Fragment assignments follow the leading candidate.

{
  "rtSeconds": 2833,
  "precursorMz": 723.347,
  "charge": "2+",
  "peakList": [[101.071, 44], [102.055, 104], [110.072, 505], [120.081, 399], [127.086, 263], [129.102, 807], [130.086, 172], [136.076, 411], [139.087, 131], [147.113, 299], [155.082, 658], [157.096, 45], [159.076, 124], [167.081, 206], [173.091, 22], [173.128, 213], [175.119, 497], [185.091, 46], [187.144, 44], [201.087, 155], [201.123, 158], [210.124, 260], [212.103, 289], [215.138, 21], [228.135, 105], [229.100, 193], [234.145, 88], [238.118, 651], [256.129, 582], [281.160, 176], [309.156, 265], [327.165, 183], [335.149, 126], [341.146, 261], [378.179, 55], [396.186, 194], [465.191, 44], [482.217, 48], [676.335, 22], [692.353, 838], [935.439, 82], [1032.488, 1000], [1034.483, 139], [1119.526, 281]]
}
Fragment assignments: 175.119 -> y1 +R, 335.149 -> y2 +C(cam), 482.217 -> y3 +F, 692.353 -> y5 +PI, 935.439 -> y7 +NE, 1032.488 -> y8 +P, 1119.526 -> y9 +S, 155.082 -> b2 +(+26)-AG, 256.129 -> b3 +T, 327.165 -> b4 +A, 465.191 -> y3-NH3, 238.118 -> b3-H2O, 309.156 -> b4-H2O, 396.186 -> b5-H2O, 127.086 -> a2, 228.135 -> a3, 157.096 -> internal SP-CO, 159.076 -> internal GT, 167.081 -> internal SP-H2O, 173.091 -> internal TA, 185.091 -> internal SP, 212.103 -> internal PN, 341.146 -> internal PNE, 102.055 -> E immonium, 120.081 -> F immonium
Possible identities:
1) (+26)-AGTASPNEPIFC(cam)R	high
Modified residues: an acetaldehyde adduct on the N-terminus and carbamidomethylation on C12
Monoisotopic mass: 1444.6769 Da
Matched intensity: 65%
Cleavages seen: 9 of 12
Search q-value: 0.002
Observed mass: 1444.679 Da
Residues the ladder does not order: A1-G2, N7-E8, P9-I10

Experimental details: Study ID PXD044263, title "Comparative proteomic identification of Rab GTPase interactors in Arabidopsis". This sample is of Arabidopsis thaliana origin. Experimental condition: strain: Col-0; material: roots; treatment: naphthyl acetic acid; dose: 5 µM; time: 3 days after treatment (17 days growth); medium: 0.3x Murashige and Skoog, 1% sucrose, liquid; extract: anti-GFP co-immunoprecipitation of crosslinked microsomes. Digestion of the proteins employed trypsin. For these measurements the instrument was Q Exactive.